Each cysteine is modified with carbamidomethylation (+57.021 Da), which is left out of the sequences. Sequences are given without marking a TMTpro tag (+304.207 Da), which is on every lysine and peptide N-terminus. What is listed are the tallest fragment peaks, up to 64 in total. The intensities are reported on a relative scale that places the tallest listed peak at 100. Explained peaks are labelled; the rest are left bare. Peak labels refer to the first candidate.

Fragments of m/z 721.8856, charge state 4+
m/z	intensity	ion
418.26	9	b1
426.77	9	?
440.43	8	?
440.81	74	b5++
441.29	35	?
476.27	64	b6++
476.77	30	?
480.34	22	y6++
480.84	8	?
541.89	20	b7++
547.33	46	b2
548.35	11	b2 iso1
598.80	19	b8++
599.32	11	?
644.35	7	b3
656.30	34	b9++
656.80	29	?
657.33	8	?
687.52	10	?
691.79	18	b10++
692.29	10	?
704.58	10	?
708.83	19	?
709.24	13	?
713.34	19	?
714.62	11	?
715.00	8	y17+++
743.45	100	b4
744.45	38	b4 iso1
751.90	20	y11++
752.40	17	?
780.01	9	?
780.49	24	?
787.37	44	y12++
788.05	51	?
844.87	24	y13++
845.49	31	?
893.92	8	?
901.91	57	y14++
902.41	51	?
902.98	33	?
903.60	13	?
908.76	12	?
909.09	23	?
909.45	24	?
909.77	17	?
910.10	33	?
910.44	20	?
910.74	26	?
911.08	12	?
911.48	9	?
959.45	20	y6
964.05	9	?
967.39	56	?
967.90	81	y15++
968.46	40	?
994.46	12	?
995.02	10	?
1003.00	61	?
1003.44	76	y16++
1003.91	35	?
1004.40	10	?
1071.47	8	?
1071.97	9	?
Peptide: LEPVHAMNDAATNQEGPKPTR, probability 99%
Theoretical neutral mass: 2883.5158 Da
Precursor mass error: -0.9 ppm
Explained intensity: 47%
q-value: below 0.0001
From protein: LexA repressor (lexA, A0A291QGV6)

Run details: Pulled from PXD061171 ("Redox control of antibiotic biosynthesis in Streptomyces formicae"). The sample was taken from Streptomyces formicae. Conditions of this sample: material: whole-cell biomass; medium: SFM agar; time: 5 days growth. Proteolytic enzyme: trypsin. MS2 spectra: CID, acquired on Orbitrap Eclipse. Fragments were measured at unit resolution, so match them within 0.5 m/z.